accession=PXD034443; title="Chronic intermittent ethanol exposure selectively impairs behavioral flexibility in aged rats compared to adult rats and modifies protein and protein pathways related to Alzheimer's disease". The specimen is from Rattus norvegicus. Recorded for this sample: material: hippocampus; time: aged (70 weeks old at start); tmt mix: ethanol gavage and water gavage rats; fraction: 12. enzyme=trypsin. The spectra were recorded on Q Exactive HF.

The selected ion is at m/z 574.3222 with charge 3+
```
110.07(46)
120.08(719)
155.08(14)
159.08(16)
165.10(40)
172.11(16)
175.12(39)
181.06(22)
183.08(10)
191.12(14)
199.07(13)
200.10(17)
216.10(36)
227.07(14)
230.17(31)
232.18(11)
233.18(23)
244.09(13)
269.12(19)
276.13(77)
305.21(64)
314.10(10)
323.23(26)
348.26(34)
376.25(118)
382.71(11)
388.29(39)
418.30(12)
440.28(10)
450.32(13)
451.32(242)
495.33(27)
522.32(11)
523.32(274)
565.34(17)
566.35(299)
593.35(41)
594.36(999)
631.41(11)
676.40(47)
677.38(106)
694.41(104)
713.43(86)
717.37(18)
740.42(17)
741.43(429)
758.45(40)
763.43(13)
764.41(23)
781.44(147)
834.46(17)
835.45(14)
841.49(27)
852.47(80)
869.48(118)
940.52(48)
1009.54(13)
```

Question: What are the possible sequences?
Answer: (tmtpro)-AFAFQASQDK(tmtpro) (confidence 0.99)

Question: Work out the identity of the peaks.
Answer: 451.32 [y1] | 566.35 [y2] | 694.41 [y3] | 781.44 [y4] | 852.47 [y5] | 376.25 [b1] | 523.32 [b2] | 594.36 [b3] | 741.43 [b4] | 869.48 [b5] | 940.52 [b6] | 676.40 [y3-H2O] | 677.38 [y3-NH3] | 763.43 [y4-H2O] | 764.41 [y4-NH3] | 382.71 [y4-NH3++] | 834.46 [y5-H2O] | 835.45 [y5-NH3] | 1009.54 [b7-H2O] | 348.26 [a1] | 495.33 [a2] | 713.43 [a4] | 841.49 [a5] | 159.08 [AS internal] | 172.11 [QA-CO internal] | 200.10 [QA internal] | 216.10 [SQ internal] | 244.09 [QD internal] | 276.13 [FQ internal] | 120.08 [Imm-F] | 305.21 [whole tag]

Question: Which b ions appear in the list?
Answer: b1, b2, b3, b4, b5 and b6.

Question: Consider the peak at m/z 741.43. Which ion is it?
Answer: What appears at m/z 741.43 is b4, namely the first 4 residues (AFAF), charge 1+.

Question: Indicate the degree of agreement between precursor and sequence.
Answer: Computed m/z 574.3220, giving +0.4 ppm error.